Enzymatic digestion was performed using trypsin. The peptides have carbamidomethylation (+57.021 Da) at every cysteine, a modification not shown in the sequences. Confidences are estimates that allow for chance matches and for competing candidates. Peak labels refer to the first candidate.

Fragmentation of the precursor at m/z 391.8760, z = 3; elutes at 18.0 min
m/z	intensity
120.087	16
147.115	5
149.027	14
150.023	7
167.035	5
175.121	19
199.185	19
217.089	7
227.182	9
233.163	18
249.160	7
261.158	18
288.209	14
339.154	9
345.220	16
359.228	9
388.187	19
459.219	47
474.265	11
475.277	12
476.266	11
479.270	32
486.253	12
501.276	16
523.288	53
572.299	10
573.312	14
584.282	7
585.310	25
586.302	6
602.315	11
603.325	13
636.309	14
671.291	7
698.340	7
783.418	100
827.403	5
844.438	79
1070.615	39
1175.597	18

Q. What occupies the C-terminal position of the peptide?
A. Arginine [R].

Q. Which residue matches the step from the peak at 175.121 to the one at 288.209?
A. Taking the difference yields 113.088, in agreement with leucine or isoleucine (L/I), residue mass 113.084.

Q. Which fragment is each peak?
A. 175.121 y1, 288.209 y2, 345.220 y3, 474.265 y4, 602.315 y5, 388.187 b3, 459.219 b4, 572.299 b5, 585.310 y5-NH3

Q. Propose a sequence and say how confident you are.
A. RACALQEGLR
Chance of being right: 0.99